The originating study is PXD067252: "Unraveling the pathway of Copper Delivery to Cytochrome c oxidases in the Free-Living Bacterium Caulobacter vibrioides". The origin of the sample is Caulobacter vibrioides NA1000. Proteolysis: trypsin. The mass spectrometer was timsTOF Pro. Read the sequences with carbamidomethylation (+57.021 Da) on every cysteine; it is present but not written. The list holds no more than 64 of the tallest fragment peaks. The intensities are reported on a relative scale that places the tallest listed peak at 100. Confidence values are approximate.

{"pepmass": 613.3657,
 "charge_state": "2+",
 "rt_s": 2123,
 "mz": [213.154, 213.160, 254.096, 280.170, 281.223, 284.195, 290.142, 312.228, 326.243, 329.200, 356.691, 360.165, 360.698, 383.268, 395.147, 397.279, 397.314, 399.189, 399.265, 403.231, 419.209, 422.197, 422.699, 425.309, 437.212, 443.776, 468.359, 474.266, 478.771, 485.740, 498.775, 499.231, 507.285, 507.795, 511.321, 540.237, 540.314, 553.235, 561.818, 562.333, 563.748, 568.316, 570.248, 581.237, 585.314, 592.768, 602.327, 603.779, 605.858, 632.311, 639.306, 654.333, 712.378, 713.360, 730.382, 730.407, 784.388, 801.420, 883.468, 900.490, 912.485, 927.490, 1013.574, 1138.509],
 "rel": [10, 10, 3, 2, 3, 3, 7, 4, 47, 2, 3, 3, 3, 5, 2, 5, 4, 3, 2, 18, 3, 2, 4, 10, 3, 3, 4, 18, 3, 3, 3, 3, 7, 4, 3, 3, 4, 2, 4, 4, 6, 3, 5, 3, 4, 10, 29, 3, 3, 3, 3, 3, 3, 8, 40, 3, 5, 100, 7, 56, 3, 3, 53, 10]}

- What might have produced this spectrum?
  #1 LVLVAQQALDR | 99%

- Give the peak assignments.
    801.420 y7
  900.490 y8
  1013.574 y9
  326.243 b3
  730.382 y6
  602.327 y5
  474.266 y4
  403.231 y3
  425.309 b4
  213.160 b2
  713.360 y6-NH3
  507.285 y9 2+
  290.142 y2
  883.468 y8-NH3
  383.268 int VLVA
  784.388 y7-NH3
  397.314 a4
  312.228 int VLV
  712.378 y6-H2O
  284.195 int LVA
  356.691 y6-H2O 2+
  498.775 y9-NH3 2+